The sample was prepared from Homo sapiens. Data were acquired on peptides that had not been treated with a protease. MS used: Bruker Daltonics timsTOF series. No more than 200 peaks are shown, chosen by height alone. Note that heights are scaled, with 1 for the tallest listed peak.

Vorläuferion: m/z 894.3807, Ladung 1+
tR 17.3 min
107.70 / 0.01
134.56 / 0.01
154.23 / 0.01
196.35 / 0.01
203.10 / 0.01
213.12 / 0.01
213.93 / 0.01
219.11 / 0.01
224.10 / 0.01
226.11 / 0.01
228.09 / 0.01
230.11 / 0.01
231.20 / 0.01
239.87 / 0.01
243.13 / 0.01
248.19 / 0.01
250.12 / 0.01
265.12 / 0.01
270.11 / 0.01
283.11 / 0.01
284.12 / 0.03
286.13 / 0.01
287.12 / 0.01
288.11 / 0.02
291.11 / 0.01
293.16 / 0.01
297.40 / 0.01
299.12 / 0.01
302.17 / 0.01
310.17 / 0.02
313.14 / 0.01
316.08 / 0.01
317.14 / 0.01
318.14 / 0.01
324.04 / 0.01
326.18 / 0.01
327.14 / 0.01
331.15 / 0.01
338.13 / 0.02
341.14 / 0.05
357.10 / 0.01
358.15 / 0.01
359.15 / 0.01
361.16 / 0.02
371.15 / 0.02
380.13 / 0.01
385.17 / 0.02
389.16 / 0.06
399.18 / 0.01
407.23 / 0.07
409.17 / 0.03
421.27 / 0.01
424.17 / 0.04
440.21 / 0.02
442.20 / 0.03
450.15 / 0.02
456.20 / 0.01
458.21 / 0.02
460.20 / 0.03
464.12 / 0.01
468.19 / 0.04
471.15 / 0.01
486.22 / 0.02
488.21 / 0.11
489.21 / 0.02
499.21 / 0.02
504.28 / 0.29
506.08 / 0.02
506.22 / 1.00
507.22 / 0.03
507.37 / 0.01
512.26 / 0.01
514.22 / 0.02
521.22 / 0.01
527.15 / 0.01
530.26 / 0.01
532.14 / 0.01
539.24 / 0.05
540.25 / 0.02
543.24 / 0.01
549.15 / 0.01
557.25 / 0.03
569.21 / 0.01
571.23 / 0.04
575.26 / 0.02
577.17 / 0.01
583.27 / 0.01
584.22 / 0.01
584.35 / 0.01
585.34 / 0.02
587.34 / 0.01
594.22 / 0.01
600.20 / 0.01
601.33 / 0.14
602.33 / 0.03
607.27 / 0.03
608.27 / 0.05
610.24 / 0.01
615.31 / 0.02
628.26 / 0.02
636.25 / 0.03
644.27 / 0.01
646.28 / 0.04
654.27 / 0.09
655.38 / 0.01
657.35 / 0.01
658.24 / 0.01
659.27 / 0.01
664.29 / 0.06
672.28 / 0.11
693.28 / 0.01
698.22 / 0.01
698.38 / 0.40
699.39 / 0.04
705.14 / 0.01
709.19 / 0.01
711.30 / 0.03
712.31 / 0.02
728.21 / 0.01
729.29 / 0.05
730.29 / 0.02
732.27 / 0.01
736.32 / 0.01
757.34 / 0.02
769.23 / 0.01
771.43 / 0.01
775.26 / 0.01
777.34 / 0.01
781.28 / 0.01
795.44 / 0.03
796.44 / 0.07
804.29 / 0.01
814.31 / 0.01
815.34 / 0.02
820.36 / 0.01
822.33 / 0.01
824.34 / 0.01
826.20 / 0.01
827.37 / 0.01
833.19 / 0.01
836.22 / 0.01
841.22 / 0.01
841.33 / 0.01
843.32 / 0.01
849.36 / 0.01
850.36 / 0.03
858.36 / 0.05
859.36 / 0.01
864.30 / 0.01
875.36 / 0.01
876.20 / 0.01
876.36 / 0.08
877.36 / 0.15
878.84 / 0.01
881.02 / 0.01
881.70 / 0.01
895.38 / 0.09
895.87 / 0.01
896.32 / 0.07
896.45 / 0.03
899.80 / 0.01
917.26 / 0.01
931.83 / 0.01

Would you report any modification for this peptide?
No modifications to list.

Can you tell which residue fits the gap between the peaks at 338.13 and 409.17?
The separation is 71.04, consistent with alanine (A) at residue mass 71.04.

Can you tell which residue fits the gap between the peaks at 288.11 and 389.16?
The residue matching the gap of 101.05 is threonine (T), residue mass 101.05.

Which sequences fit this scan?
TEGTPADGF
Chance of being right: 99%

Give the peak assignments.
a2 = 203.10, internal PAD = 284.12, b3 = 288.11, y3 = 338.13, internal PADG = 341.14, b4-H2O = 371.15, internal EGTP = 385.17, b4 = 389.16, y4 = 409.17, b5-H2O = 468.19, b5 = 486.22, y5-H2O = 488.21, y5-H2O M+1 = 489.21, y5 = 506.22, y5 M+1 = 507.22, b6-H2O = 539.24, b6-H2O M+1 = 540.25, b6 = 557.25, y6 = 607.27, a7 = 644.27, y7-H2O = 646.28, b7-H2O = 654.27, y7 = 664.29, b7 = 672.28, b8-H2O = 711.30, b8-H2O M+1 = 712.31, b8 = 729.29, b8 M+1 = 730.29, parent-H2O = 876.36, parent-NH3 = 877.36

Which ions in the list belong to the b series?
b3, b4, b5, b6, b7 and b8.

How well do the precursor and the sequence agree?
A theoretical m/z of 894.3840 puts the error at -3.6 ppm.

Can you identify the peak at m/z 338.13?
The ion at m/z 338.13 is y3, corresponding to the last 3 residues (DGF), charge 1+.